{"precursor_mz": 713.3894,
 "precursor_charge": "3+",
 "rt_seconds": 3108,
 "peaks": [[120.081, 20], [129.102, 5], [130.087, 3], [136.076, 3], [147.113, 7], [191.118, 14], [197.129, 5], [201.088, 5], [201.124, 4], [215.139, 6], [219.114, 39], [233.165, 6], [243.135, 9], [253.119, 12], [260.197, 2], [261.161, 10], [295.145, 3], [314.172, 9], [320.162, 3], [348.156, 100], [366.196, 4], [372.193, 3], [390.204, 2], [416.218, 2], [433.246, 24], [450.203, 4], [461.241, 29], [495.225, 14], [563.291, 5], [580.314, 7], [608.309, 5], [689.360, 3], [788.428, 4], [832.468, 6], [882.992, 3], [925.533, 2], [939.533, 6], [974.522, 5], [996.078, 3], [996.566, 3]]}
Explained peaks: y9 (974.522); y7 (788.428); y6 (689.360)
Potential peptides: {"LMLAHAASAQGISVVEQVTGR": "60%"}

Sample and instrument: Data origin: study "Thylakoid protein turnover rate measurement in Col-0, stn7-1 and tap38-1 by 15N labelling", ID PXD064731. The sample originates from Arabidopsis thaliana. Sample conditions: strain: Col-0; genotype: wild type; treatment: 15N metabolic labelling. The peptides come from proteins digested with trypsin. MS instrument: Orbitrap Exploris 240 | fragmentation: HCD.